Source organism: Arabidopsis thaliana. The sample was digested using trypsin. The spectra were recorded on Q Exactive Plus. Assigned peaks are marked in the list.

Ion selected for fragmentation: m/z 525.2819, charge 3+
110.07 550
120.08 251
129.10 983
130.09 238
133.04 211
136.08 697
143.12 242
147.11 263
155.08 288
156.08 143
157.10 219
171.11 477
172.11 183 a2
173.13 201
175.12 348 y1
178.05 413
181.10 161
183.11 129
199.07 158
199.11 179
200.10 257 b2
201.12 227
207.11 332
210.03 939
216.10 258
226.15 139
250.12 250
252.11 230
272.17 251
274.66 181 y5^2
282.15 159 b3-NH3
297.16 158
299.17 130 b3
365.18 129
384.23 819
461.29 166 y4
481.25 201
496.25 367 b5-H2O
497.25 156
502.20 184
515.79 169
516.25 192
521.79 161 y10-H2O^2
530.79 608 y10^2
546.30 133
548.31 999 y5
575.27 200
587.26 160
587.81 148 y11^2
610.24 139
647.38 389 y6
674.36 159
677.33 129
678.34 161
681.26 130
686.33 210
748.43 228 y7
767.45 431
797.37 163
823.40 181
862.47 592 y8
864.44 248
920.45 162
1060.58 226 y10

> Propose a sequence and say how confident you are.
QAVTNPTNTVSGTKR
Confidence: high

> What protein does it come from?
Heat shock 70 kDa protein 10, mitochondrial (HSP70-10, Q9LDZ0), residues 112 to 126; the same sequence is also encoded elsewhere (other genes: 3).